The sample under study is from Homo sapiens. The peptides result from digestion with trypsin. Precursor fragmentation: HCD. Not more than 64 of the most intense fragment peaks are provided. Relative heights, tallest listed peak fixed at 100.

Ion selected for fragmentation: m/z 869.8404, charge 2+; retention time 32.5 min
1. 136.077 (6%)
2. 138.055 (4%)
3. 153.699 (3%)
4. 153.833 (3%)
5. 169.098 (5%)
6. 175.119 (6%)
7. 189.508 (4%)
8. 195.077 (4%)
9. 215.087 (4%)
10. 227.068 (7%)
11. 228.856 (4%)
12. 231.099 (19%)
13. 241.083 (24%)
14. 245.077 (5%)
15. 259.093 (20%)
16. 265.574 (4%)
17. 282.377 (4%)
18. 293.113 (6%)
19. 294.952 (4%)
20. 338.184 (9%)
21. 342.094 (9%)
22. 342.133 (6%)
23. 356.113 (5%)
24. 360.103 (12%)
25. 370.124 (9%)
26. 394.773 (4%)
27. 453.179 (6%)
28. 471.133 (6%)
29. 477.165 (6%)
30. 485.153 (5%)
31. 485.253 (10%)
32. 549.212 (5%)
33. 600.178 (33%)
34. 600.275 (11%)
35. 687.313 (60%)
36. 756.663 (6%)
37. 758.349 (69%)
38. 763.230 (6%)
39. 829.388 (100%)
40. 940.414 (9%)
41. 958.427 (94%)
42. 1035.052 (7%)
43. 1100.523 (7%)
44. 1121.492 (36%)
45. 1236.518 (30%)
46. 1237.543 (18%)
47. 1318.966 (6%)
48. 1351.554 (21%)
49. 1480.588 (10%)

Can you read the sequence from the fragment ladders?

Precursor m/z = 869.8404, charge = 2+, neutral mass = 1737.666 Da.

y series, C-terminal end first, starting from the mass of water plus a proton (19.018):
y1 175.119: +156.101 = R
y2 338.184: +163.065 = Y
y3 485.253: +147.069 = F
y4 600.275: +115.022 = D
y5 687.313: +87.038 = S
y6 758.349: +71.036 = A
y7 829.388: +71.039 = A
y8 958.427: +129.039 = E
y9 1121.492: +163.065 = Y
y10 1236.518: +115.026 = D
y11 1351.554: +115.036 = D
y12 1480.588: +129.034 = E
Subtract the last y ion from the whole peptide (MH+): 258.09 = perhaps E + E

These steps get as far as [258.09 Da]EDDYEAASDFYR, leaving the gaps open.

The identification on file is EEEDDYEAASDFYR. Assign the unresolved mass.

EE weighs 258.085, for the gap of 258.09.
The whole peptide comes to 1737.664 Da, against 1737.666 measured.

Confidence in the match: 99%
Annotation: 136.077 imm Y, 175.119 y1, 227.068 internal ED-H2O, 231.099 a2, 241.083 b2-H2O, 245.077 internal ED, 259.093 b2, 293.113 internal YE, 338.184 y2, 342.094 internal EDD-H2O, 360.103 internal EDD, 370.124 b3-H2O, 485.153 b4-H2O, 485.253 y3, 600.178 b5-H2O, 600.275 y4, 687.313 y5, 758.349 y6, 829.388 y7, 940.414 y8-H2O, 958.427 y8, 1121.492 y9, 1236.518 y10, 1351.554 y11, 1480.588 y12